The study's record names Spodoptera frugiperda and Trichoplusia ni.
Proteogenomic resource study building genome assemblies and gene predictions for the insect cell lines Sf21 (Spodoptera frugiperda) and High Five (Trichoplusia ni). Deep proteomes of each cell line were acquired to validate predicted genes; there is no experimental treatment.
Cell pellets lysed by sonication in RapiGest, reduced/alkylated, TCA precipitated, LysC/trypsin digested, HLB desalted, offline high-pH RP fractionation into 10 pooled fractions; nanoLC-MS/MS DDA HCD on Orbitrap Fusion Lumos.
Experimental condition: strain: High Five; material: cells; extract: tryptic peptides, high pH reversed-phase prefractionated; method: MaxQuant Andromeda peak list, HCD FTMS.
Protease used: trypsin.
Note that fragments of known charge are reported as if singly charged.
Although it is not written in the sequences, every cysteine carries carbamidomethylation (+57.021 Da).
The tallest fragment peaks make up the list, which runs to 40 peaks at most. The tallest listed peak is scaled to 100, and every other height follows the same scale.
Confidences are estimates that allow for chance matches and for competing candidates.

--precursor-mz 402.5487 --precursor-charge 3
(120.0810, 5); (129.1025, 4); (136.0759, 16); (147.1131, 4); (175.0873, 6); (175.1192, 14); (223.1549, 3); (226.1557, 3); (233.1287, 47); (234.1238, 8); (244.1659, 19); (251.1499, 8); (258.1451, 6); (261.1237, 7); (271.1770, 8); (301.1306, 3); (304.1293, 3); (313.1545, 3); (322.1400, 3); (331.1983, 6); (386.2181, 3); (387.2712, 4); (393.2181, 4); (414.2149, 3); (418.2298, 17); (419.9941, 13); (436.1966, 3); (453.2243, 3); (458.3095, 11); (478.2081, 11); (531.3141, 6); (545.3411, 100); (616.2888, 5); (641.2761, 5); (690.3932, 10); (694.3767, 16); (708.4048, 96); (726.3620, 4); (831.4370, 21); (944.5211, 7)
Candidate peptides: {"NFLHYISSPK": "99%"}
Formula: C57H84N14O15; Calculated monoisotopic mass: 1204.6241 Da; Error: +0.2 ppm; Intensity explained: 26%; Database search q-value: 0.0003; Species: Trichoplusia ni; Neutral mass: 1204.624 Da
Marked peaks:
(120.0810, 5) <imm F>; (129.1025, 4) <y1-H2O>; (136.0759, 16) <imm Y>; (147.1131, 4) <y1>; (175.0873, 6) <unknown>; (175.1192, 14) <unknown>; (223.1549, 3) <unknown>; (226.1557, 3) <y2-H2O>; (233.1287, 47) <unknown>; (234.1238, 8) <a2>; (244.1659, 19) <y2>; (251.1499, 8) <unknown>; (258.1451, 6) <unknown>; (261.1237, 7) <unknown>; (271.1770, 8) <unknown>; (301.1306, 3) <unknown>; (304.1293, 3) <unknown>; (313.1545, 3) <unknown>; (322.1400, 3) <unknown>; (331.1983, 6) <y3>; (386.2181, 3) <unknown>; (387.2712, 4) <unknown>; (393.2181, 4) <unknown>; (414.2149, 3) <LHY internal>; (418.2298, 17) <y4>; (419.9941, 13) <unknown>; (436.1966, 3) <unknown>; (453.2243, 3) <unknown>; (458.3095, 11) <unknown>; (478.2081, 11) <unknown>; (531.3141, 6) <y5>; (545.3411, 100) <unknown>; (616.2888, 5) <unknown>; (641.2761, 5) <unknown>; (690.3932, 10) <unknown>; (694.3767, 16) <y6>; (708.4048, 96) <unknown>; (726.3620, 4) <unknown>; (831.4370, 21) <y7>; (944.5211, 7) <y8>